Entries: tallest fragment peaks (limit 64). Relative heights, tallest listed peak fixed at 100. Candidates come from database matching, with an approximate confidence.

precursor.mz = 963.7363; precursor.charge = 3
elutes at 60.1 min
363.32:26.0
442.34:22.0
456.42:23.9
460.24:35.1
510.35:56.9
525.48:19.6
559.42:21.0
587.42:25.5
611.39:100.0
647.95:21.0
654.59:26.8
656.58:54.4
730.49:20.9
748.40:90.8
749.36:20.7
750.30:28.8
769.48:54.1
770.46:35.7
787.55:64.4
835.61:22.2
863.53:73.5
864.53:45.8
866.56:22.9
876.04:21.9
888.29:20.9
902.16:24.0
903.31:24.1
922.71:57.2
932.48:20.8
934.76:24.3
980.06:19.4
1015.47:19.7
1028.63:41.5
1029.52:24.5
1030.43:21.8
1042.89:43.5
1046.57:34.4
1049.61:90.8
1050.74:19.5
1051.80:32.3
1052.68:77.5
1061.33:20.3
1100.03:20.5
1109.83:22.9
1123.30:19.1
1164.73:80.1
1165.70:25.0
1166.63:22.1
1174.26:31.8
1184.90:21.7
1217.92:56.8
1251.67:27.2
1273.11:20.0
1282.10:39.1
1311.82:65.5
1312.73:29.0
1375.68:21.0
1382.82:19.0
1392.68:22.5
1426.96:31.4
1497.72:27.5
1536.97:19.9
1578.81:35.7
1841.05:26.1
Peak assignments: y3 +STR 363.32, y4 +F 510.35, y5 +T 611.39, y6 +H 748.40, y7 +D 863.53, y8 +W 1049.61, y9 +D 1164.73, y10 +F 1311.82, y10²⁺ 656.58, y11 +D 1426.96, y12 +A 1497.72, y14²⁺ +GD 835.61, y15²⁺ +C[+71.0371] 922.71, y16²⁺ +D 980.06, y18²⁺ +GS 1051.80, y19²⁺ +D 1109.83, y20²⁺ +E 1174.26, y21²⁺ +S 1217.92, b4 456.42, b7 +SED 787.55, b10 +GSD 1046.57, b13 +C[+71.0371]GD 1392.68, b15 +AD 1578.81, b17 +FD 1841.05, y6-H2O 730.49, b6-H2O 654.59, b7-H2O 769.48, b10-H2O 1028.63, b13-NH3 1375.68, b5-H2O or y8²⁺ 525.48, y7 isotope 864.53, b10-H2O isotope 1029.52, y8 isotope 1050.74, y9 isotope 1165.70, y10 isotope 1312.73
Shortlist:
* EVVKSEDGSDC[+71.0371]GDADFDWDHTFSTR [0.90]
Modified residues: propionamide on C11; Theoretical neutral mass: 2888.1831 Da; Mass error: +1.4 ppm; Bond coverage: 17 of 24

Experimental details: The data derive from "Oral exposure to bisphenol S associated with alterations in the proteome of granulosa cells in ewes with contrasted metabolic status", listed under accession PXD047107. The sample under study is from Ovis aries. Proteolysis: trypsin. Data acquired on LTQ Orbitrap Velos. The fragment scans are low resolution (about ±0.5 m/z).